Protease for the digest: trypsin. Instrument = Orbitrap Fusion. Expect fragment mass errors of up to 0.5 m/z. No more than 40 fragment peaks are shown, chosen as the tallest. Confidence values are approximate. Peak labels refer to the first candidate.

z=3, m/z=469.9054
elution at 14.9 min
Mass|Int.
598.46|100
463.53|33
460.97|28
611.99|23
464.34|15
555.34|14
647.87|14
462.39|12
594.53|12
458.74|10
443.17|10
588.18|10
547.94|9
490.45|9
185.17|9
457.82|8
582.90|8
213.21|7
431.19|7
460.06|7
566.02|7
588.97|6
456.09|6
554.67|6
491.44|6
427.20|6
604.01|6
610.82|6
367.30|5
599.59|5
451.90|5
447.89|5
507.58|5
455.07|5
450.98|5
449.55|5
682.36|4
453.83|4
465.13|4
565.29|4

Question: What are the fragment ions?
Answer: y5 at 682.36 | y9++ at 598.46 | y10++ at 647.87 | b2 at 213.21 | b4 at 456.09 | a2 at 185.17

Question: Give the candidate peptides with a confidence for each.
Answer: LVNERNEWYGK
Reliability: 99%

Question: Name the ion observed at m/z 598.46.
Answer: The peak at m/z 598.46 is y9++: the last 9 residues (NERNEWYGK), charge 2+.

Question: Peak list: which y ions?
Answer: y5, y9 and y10.